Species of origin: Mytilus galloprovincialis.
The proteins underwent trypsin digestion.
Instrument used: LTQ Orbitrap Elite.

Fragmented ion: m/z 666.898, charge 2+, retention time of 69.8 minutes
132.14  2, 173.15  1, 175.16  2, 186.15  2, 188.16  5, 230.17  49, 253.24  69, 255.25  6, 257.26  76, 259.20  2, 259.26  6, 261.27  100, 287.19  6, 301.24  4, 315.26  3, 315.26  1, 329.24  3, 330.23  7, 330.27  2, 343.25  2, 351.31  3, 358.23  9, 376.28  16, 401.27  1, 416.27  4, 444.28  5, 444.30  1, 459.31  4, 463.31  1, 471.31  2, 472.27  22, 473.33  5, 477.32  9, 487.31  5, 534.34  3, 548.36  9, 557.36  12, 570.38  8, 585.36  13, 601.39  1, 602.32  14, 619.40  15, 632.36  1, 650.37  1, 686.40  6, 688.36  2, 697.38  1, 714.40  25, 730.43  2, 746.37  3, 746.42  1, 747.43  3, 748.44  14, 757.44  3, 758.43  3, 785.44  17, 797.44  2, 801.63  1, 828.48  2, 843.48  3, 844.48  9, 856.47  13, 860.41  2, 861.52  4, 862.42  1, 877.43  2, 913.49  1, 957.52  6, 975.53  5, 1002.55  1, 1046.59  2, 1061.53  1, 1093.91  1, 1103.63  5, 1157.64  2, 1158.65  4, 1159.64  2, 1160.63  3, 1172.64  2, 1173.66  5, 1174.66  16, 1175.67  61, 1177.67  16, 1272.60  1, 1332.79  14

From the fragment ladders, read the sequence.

A neutral mass of 1331.781 Da follows from the precursor at m/z 666.898 with charge 2+.

y ladder, starting at 19.018 for water plus a proton, read from the C-terminus:
y1 376.28: +357.26 = K(+229.16)
y2 477.32: +101.04 = T
y3 548.36: +71.04 = A
y4 619.40: +71.04 = A
y5 748.44: +129.04 = E
y6 861.52: +113.08 = L/I
From: last y ion; to: whole peptide (MH+); difference: 471.27 = a gap consistent with N + Q, after taking off the terminal +229.16

b series, N-terminal residue first, counted from a proton (1.007):
b1 287.19: +286.18 = G with the terminal +229.16
b2 358.23: +71.04 = A
b3 472.27: +114.04 = N
b4 585.36: +113.09 = L/I
b5 714.40: +129.04 = E
b6 785.44: +71.04 = A
b7 856.47: +71.03 = A
b8 957.52: +101.05 = T
(MH+ - H2O) less the final b ion: 357.26 = K(+229.16)

Peptide: (+229.16)-GANIEAATK(+229.16) | calculated mass: 1331.781 Da. These steps cannot tell L from I.

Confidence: high
Peaks accounted for: 376.28 is y1 | 477.32 is y2 | 548.36 is y3 | 619.40 is y4 | 748.44 is y5 | 861.52 is y6 | 287.19 is b1 | 358.23 is b2 | 472.27 is b3 | 585.36 is b4 | 714.40 is b5 | 785.44 is b6 | 856.47 is b7 | 957.52 is b8 | 459.31 is y2-H2O | 601.39 is y4-H2O | 730.43 is y5-H2O | 697.38 is b5-NH3 | 259.20 is a1 | 330.23 is a2 | 444.28 is a3 | 557.36 is a4 | 686.40 is a5 | 757.44 is a6 | 828.48 is a7 | 1332.79 is parent | 230.17 is cleaved tag